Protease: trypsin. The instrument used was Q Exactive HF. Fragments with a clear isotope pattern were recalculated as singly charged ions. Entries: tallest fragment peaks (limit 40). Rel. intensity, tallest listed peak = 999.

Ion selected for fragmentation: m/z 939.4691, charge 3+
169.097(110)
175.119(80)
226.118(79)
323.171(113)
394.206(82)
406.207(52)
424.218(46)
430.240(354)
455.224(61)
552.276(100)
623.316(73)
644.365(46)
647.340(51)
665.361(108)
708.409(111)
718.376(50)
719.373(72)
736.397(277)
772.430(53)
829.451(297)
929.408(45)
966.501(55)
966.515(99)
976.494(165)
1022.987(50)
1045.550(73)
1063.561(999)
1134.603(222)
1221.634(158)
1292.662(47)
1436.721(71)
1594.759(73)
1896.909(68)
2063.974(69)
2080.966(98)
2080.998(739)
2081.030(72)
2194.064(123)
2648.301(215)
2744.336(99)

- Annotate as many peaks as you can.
  175.119: y1 +R, 430.240: y4 +PGT, 644.365: y6 +TL, 772.430: y8 +GA, 829.451: y9 +G, 966.515: y10 +H, 1063.561: y11 +P, 1134.603: y12 +A, 1221.634: y13 +S, 1292.662: y14 +A, 1436.721: y16 +GS, 1896.909: y22, 2080.998: y24 +PS, 2194.064: y25 +L, 2648.301: y29, 169.097: b2 +AP, 394.206: b4 +PQ, 623.316: b6 +TQ, 736.397: b7 +L, 1022.987: b23++, 1045.550: y11-H2O, 2063.974: y24-NH3, 719.373: b7-NH3, 226.118: PQ internal, 323.171: PPQ internal, 424.218: PPQT internal, 455.224: PQTQ internal, 552.276: PPQTQ internal, 665.361: PPQTQL internal

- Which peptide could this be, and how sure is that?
  APPQTQLPSGASSGTGSASAPHGGATLPGTR
Match confidence: secure, 99%
Next best: nothing close